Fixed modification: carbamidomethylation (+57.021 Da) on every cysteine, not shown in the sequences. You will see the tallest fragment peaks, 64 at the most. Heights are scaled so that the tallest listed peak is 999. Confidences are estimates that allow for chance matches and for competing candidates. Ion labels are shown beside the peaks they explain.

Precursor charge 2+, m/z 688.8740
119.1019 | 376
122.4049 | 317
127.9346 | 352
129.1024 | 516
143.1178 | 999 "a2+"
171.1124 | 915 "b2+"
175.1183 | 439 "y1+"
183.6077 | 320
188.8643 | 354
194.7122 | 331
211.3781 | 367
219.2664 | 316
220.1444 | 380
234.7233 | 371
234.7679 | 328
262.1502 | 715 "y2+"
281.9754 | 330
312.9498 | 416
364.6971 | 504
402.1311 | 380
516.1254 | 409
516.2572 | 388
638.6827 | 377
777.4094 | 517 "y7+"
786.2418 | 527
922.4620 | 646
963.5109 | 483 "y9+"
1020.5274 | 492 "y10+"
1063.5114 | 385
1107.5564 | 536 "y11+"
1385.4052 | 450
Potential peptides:
1) AVVSGSVSTVLDSR (confidence 99%)
Mods: none; Chemical formula: C57H101N17O22; Calculated monoisotopic mass: 1375.7307 Da; Mass error: +2.0 ppm; Bond coverage: 7 of 13; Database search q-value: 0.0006; From protein: Perilipin (PLIN2, A0A671YVB0); Location: 154-167; Organism: Sparus aurata; Observed mass: 1375.733 Da; Order not shown by the fragments: A1-V2, S6-V7, S8-D12

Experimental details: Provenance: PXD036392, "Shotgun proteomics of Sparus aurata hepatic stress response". Sample: Sparus aurata. The peptides come from proteins digested with trypsin. Tandem mass spectra were obtained on Q Exactive.